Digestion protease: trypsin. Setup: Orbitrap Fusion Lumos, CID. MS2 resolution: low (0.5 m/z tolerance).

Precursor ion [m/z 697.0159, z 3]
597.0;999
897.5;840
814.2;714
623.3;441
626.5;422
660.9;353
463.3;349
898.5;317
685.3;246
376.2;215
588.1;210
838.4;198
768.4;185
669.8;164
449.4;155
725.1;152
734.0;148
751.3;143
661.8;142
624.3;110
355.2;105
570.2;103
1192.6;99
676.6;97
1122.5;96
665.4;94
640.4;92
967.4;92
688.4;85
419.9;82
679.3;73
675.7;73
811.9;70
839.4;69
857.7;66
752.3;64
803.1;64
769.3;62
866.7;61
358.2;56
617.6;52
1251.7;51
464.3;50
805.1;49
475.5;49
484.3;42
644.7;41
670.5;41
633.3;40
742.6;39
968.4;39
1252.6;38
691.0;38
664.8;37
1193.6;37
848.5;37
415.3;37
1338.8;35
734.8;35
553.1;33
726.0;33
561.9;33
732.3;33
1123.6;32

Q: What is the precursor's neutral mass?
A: That works out to 2088.026 Da: (m/z − 1.00728) × 3.

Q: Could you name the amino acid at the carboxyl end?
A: Lysine, K.

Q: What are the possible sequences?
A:
- [TMT6plex]-QGPQQEPQESQC[Carbamidomethyl]SK[TMT6plex] (99%)

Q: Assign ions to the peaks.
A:
- y8^2, 597.0
- b6, 897.5
- b12^2, 814.2
- y3, 623.3
- b9^2, 626.5
- b10-H2O^2, 660.9
- y2, 463.3
- b6+i, 898.5
- y1, 376.2
- y5, 838.4
- b5, 768.4
- b10^2, 669.8
- b6^2, 449.4
- b11-H2O^2 or y10^2, 725.1
- b11^2, 734.0
- y4, 751.3
- y3+i, 624.3
- y8, 1192.6
- b8, 1122.5
- b4, 640.4
- y6, 967.4
- y5^2, 419.9
- y5+i, 839.4
- y4+i, 752.3
- b5+i, 769.3
- b1, 358.2
- b9, 1251.7
- y2+i, 464.3
- y6+i, 968.4
- b9+i, 1252.6
- y8+i, 1193.6
- b13-H2O^2, 848.5
- b2, 415.3
- b8^2, 561.9
- b8+i, 1123.6